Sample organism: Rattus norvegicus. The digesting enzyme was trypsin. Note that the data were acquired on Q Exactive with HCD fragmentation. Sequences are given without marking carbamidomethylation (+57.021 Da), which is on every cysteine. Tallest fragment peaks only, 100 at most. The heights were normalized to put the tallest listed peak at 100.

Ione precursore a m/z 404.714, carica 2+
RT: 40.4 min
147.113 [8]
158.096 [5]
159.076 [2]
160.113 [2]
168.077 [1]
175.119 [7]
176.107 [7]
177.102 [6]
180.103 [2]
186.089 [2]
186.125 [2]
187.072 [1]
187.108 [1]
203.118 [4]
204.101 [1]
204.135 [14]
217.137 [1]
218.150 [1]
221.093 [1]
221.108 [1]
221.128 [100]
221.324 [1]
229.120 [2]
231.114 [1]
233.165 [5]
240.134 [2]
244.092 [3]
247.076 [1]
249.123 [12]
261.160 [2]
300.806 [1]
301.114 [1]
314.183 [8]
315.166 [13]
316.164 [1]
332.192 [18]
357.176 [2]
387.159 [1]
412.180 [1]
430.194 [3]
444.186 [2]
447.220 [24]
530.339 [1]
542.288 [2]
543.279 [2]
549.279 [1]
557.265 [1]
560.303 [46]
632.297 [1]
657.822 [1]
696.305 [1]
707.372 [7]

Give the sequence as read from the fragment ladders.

A neutral mass of 807.413 Da follows from the precursor at m/z 404.714 with charge 2+.

y series, C-terminal end first, starting from the mass of water plus a proton (19.018):
y1 147.113: +128.095 = K
y2 204.135: +57.022 = G
y3 332.192: +128.057 = Q
y4 447.220: +115.028 = D
y5 560.303: +113.083 = L/I
y6 707.372: +147.069 = F
Taking the last y ion from MH+ leaves 101.05 = T

The match is the peptide TFIDQGK. Its calculated mass is 807.413 Da. The steps do not tell L from I, so the letters chosen there are not shown by the ladders.

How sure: high
Fragment annotation: y1 147.113, int(QG) 186.089, y2-H2O 186.125, y2-NH3 187.108, y2 204.135, a2 221.128, int(ID) 229.120, b2-H2O 231.114, int(FI-CO) 233.165, int(DQ) 244.092, b2 249.123, int(FI) 261.160, int(DQG) 301.114, y3-H2O 314.183, y3-NH3 315.166, y3 332.192, int(IDQ) 357.176, y4-NH3 430.194, y4 447.220, y5-H2O 542.288, y5-NH3 543.279, y5 560.303, y6 707.372